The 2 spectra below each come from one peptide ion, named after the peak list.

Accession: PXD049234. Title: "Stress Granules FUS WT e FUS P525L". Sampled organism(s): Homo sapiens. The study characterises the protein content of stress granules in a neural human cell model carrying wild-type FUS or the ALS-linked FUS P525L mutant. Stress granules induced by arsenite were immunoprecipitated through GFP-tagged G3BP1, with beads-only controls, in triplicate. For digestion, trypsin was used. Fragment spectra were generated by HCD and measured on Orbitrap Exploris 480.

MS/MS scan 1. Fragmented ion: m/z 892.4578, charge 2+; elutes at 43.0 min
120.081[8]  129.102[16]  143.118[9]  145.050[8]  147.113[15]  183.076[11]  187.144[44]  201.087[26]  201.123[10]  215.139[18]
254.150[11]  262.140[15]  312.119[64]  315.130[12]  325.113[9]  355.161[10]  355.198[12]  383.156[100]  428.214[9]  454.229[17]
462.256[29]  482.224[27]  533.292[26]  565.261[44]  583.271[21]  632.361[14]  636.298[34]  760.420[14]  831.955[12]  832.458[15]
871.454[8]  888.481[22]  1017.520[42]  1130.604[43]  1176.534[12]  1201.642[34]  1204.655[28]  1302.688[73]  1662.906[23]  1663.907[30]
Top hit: (pyro)-QAEAVTALEQQVASLDK, 0.99
Modifications: cyclisation to pyroglutamate on the N-terminus | Elemental formula: C76H126N20O29 | Calculated mass: 1782.9000 Da | From protein: Pericentrin (PCNT, O95613) | Residues the ladder does not order: Q1-A2, S14-L15
Explained peaks:
129.102	y1-H2O
147.113	y1
183.076	b2
201.087	int AE
201.123	int VT
262.140	y2
312.119	b3
355.161	a4
383.156	b4
454.229	a5
462.256	y4
482.224	b5
533.292	y5
565.261	b6-H2O
583.271	b6
632.361	y6
636.298	b7-H2O
760.420	y7
871.454	y8-NH3
888.481	y8
1017.520	y9
1130.604	y10
1201.642	y11
1302.688	y12

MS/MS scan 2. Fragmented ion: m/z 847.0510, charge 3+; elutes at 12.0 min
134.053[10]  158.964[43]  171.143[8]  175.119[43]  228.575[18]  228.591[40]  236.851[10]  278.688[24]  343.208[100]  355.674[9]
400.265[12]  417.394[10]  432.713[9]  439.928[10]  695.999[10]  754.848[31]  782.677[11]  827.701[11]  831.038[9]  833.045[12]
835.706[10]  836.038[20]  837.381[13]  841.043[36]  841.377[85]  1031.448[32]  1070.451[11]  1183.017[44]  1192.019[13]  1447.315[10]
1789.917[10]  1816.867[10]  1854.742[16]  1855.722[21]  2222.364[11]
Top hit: RQNQQSSSDSGSSSSSEDERPKR, 0.90
Modifications: none | Elemental formula: C95H159N37O45 | Calculated mass: 2538.1291 Da | From protein: Serine/arginine repetitive matrix protein 1 (SRRM1, Q8IYB3) | Residues the ladder does not order: Q2-D9, S10-D18, P21-K22
Explained peaks:
175.119	y1
278.688	y4++
343.208	y5++
400.265	y3
754.848	y14++
841.043	p-H2O+++
841.377	p-NH3+++
1031.448	b9
1070.451	b20++
1183.017	b22++
1192.019	y22++
1854.742	b18